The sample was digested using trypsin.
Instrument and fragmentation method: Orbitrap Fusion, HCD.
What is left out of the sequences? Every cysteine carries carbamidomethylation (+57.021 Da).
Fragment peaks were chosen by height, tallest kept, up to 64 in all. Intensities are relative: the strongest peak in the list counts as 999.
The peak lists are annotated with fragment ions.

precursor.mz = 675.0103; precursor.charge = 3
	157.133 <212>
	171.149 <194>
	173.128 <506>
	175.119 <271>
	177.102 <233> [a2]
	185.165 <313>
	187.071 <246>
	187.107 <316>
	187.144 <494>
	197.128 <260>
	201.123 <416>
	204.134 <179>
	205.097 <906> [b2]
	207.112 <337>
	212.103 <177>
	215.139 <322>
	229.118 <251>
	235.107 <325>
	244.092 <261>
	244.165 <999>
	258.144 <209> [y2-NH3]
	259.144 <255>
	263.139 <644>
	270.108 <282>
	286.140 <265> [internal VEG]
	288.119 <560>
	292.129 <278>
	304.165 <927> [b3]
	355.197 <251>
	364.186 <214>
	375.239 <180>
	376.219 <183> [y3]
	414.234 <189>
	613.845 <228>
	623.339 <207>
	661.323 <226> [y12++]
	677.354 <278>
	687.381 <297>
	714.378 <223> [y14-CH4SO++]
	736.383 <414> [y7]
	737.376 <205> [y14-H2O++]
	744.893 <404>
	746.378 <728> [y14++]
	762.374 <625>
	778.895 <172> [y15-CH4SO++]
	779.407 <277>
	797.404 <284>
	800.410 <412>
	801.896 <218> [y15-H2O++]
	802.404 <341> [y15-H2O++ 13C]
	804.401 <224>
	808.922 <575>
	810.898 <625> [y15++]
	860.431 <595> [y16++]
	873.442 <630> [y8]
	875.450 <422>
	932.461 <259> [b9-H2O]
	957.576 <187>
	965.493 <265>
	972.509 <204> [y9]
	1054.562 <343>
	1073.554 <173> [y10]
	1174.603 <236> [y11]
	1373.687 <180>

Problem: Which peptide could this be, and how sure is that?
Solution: FGVVEGLM[Oxidation]TTVHSTTATQK
Estimated confidence: 99%

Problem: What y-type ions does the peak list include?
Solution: y3, y7, y8, y9, y10, y11, y12, y14, y15 and y16.

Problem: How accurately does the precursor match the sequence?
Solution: The calculated m/z equals 675.0103; accordingly, the error equals -0.1 ppm.

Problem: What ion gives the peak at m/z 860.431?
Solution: That peak, m/z 860.431, is y16++: the last 16 residues (VEGLMTTVHSTTATQK), charge 2+.

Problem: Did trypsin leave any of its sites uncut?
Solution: It has none.